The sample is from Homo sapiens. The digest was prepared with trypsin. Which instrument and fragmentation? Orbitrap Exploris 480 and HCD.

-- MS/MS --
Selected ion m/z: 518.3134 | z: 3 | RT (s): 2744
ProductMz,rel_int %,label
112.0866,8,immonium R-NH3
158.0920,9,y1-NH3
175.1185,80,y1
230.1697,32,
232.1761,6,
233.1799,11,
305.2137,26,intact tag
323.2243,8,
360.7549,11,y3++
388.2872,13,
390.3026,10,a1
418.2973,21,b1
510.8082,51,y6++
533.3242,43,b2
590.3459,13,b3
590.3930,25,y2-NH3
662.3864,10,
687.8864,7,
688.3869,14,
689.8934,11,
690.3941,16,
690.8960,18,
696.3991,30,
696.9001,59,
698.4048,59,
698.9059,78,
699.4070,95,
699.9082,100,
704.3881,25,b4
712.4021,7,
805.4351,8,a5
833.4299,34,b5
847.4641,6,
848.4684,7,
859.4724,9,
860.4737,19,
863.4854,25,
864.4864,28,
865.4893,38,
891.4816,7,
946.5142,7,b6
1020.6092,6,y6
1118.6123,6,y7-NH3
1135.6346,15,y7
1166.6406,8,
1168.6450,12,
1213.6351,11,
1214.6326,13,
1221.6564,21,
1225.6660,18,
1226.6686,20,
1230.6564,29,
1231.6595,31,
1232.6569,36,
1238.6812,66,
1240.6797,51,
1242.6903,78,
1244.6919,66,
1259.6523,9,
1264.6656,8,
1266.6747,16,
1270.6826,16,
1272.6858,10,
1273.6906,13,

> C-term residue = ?
R (arginine).

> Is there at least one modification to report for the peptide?
Yes, this peptide has a TMTpro tag on the N-terminus and a TMTpro tag on K7.

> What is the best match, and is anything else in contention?
(+304.21)-LDGNEIK(+304.21)R [0.99]

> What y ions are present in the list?
y1, y3, y6 and y7.

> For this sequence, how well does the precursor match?
That is an error of -3.0 ppm, since the calculated m/z is 518.3149.

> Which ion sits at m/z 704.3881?
m/z 704.3881 corresponds to b4, i.e. the first 4 residues (LDGN), charge 1+.

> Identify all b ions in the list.
b1, b2, b3, b4, b5 and b6.